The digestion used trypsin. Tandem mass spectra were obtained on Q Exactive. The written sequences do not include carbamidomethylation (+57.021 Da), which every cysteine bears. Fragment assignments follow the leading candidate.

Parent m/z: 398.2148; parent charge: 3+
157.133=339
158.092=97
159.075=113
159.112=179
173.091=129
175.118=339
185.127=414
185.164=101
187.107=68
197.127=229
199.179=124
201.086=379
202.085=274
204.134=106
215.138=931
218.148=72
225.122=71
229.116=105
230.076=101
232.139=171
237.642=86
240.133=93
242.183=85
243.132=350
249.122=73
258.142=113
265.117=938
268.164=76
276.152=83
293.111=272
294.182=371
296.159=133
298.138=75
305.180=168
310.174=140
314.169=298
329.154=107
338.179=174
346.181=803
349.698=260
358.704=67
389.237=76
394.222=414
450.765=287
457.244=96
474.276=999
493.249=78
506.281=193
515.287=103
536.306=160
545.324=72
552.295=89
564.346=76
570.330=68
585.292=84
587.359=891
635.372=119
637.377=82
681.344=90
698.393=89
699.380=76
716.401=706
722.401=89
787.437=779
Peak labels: 175.118 y(1), 232.139 y(2), 346.181 y(3), 474.276 y(4), 237.642 y(4)++, 587.359 y(5), 294.182 y(5)++, 716.401 y(6), 358.704 y(6)++, 787.437 y(7), 394.222 y(7)++, 450.765 y(8)++, 515.287 y(9)++, 293.111 b(2), 158.092 y(1)-NH3, 329.154 y(3)-NH3, 457.244 y(4)-NH3, 570.330 y(5)-NH3, 698.393 y(6)-H2O, 699.380 y(6)-NH3, 349.698 y(6)-H2O++, 506.281 y(9)-H2O++, 265.117 a(2), 157.133 LA-CO internal, 173.091 AE-CO internal, 185.127 LA internal, 201.086 AE internal, 215.138 EL-CO internal, 225.122 EL-H2O internal, 242.183 LK internal, 243.132 EL internal, 296.159 ELA-H2O internal, 314.169 ELA internal
Best candidate: YELAELKNGR
Confidence in the match: almost certain
Mods: none | Formula: C52H85N15O17 | Backbone bonds with an ion: 9 of 9 | Neutral mass: 1191.623 Da | Stretches of unproven order: none